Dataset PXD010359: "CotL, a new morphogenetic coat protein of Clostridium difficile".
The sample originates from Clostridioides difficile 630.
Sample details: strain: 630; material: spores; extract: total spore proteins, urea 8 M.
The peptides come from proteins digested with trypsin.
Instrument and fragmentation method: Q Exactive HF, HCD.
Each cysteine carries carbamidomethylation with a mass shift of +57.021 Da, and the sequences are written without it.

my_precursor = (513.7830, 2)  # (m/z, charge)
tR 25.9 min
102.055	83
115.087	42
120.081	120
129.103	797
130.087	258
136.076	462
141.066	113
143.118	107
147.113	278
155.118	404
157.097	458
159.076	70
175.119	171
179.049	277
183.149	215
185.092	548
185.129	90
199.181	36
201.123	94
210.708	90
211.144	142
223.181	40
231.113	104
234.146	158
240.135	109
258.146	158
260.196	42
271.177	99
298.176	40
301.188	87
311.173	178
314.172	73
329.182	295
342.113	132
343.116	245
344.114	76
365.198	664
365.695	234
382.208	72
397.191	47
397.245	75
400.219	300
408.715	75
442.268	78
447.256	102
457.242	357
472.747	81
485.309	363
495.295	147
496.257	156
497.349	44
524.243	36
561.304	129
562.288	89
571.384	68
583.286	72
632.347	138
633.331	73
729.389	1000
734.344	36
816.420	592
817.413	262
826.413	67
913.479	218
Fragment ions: 147.11 (y1 +K), 234.15 (y2 +S), 447.26 (y4 +NV), 561.30 (y5 +N), 729.39 (y7 +PA), 365.20 (y7^2+), 816.42 (y8 +S), 408.72 (y8^2+), 913.48 (y9 +P), 457.24 (y9^2+), 211.14 (b2 +IP), 298.18 (b3 +S), 129.10 (y1-H2O), 130.09 (y1-NH3), 183.15 (a2), 583.29 (internal PANNVS)
Sequence: IPSPANNVSK (prob. 99%)
PTMs: none | Molecular formula: C44H75N13O15 | Precursor error: +0.9 ppm | Organism: Clostridioides difficile | Stretches of unproven order: P4-A5, N7-V8